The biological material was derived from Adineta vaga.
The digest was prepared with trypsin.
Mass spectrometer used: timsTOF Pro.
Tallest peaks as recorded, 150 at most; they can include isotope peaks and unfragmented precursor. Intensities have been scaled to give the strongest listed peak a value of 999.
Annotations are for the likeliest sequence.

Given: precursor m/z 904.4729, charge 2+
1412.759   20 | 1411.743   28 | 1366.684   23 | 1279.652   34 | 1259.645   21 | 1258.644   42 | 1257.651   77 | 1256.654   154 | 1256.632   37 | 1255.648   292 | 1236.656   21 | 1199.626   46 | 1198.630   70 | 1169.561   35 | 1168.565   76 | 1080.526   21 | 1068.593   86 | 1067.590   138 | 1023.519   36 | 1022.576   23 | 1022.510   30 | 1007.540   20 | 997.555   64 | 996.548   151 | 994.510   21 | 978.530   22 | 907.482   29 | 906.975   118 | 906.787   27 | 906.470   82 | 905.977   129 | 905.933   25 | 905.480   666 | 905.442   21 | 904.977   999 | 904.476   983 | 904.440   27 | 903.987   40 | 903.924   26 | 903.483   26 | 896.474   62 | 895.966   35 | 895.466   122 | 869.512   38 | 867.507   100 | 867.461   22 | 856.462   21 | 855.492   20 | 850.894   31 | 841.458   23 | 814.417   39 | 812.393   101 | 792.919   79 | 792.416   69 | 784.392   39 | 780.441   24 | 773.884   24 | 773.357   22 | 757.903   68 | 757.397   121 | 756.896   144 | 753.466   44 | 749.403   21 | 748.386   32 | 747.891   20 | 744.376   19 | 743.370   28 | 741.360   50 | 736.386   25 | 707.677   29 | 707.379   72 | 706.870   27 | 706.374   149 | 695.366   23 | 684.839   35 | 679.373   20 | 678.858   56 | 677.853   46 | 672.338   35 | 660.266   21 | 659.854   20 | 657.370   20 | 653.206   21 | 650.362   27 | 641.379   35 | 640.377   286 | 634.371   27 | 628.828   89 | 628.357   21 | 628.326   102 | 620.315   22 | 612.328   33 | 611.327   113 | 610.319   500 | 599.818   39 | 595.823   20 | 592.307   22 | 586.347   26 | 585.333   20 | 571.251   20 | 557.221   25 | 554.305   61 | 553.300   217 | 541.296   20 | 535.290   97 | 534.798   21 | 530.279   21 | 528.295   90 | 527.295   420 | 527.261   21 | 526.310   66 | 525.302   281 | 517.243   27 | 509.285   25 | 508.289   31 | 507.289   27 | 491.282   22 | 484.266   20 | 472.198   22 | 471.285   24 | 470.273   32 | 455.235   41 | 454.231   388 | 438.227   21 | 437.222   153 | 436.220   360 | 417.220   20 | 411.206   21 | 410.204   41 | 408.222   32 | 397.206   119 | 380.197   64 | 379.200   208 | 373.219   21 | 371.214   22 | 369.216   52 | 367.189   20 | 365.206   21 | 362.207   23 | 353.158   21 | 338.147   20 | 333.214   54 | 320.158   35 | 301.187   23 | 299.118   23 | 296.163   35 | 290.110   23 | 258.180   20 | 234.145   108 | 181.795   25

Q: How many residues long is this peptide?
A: It has 18 residues.

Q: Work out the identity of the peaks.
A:
| m/z | ion |
|---|---|
| 234.145 | y2 |
| 296.163 | b3 |
| 333.214 | y3 |
| 369.216 | a4 |
| 379.200 | b4-H2O |
| 397.206 | b4 |
| 436.220 | b5-H2O |
| 437.222 | b5-H2O 13C |
| 438.227 | b5-H2O 13C2 |
| 454.231 | b5 |
| 455.235 | b5 13C |
| 470.273 | y4 |
| 509.285 | y5-H2O |
| 525.302 | a6 |
| 526.310 | a6 13C |
| 527.295 | y5 |
| 528.295 | y5 13C |
| 535.290 | b6-H2O |
| 553.300 | b6 |
| 554.305 | b6 13C |
| 592.307 | b7-H2O |
| 599.818 | y11^2 |
| 610.319 | b7 |
| 611.327 | b7 13C |
| 612.328 | b7 13C2 |
| 628.326 | y12^2 |
| 628.828 | y12^2 13C |
| 640.377 | y6 |
| 641.379 | y6 13C |
| 706.374 | y14^2 |
| 706.870 | y14^2 13C |
| 741.360 | b8 |
| 747.891 | y15-H2O^2 |
| 748.386 | y15-NH3^2 |
| 753.466 | y7 |
| 756.896 | y15^2 |
| 757.397 | y15^2 13C |
| 757.903 | y15^2 13C2 |
| 792.416 | y16^2 |
| 792.919 | y16^2 13C |
| 812.393 | b9 |
| 867.507 | y8 |
| 895.466 | precursor-H2O^2 |
| 895.966 | precursor-H2O^2 13C |
| 896.474 | precursor-H2O^2 13C2 |
| 904.476 | precursor^2 |
| 904.977 | precursor^2 13C |
| 905.480 | precursor^2 13C2 |
| 905.977 | precursor^2 13C3 |
| 978.530 | y9-H2O |
| 996.548 | y9 |
| 997.555 | y9 13C |
| 1067.590 | y10 |
| 1068.593 | y10 13C |
| 1168.565 | b12 |
| 1169.561 | b12 13C |
| 1198.630 | y11 |
| 1199.626 | y11 13C |
| 1255.648 | y12 |
| 1256.654 | y12 13C |
| 1257.651 | y12 13C2 |
| 1258.644 | y12 13C3 |
| 1411.743 | y14 |

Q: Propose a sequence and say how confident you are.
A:
- (pyro)-QLATGVGMAENLIGHVSK | confident

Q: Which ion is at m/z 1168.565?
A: The peak at m/z 1168.565 is assigned to b12, which represents the first 12 residues (QLATGVGMAENL), charge 1+.

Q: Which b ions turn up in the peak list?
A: b3, b4, b5, b6, b7, b8, b9 and b12.

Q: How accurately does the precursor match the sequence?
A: That is an error of +0.8 ppm, since the calculated m/z is 904.4722.

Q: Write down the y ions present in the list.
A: y2, y3, y4, y5, y6, y7, y8, y9, y10, y11, y12, y14, y15 and y16.